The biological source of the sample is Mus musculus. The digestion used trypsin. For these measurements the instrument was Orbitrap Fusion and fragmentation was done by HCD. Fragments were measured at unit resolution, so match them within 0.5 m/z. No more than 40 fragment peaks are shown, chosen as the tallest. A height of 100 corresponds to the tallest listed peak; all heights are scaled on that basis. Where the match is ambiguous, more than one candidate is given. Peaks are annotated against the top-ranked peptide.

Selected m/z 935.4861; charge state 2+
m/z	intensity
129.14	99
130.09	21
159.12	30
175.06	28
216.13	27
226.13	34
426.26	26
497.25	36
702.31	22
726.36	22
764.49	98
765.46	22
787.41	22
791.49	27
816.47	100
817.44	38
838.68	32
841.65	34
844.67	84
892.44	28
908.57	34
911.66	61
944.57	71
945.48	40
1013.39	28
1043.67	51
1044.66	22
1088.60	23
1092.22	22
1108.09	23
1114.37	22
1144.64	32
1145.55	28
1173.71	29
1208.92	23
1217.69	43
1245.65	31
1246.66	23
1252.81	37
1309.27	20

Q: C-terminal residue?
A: That is arginine (R).

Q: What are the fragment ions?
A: 175.06 y1 | 816.47 y7 | 944.57 y8 | 1043.67 y9 | 1144.64 y10 | 1245.65 y11 | 787.41 y14 2+ | 426.26 b4 | 497.25 b5 | 726.36 b7 | 702.31 y6-NH3 | 817.44 y7 isotope | 945.48 y8 isotope | 1044.66 y9 isotope | 1145.55 y10 isotope | 1246.66 y11 isotope

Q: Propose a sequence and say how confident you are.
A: (pyro)-QVSQAQTTVQPTTTLQR
Estimated probability: 99%

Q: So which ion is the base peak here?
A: m/z 816.47, ion y7, the last 7 residues (PTTTLQR), charge 1+.

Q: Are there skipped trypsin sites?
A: None.

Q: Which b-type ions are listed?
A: b4, b5 and b7.

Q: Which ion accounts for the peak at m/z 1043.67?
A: The peak at m/z 1043.67 is the ion y9, which here means the last 9 residues (VQPTTTLQR), charge 1+.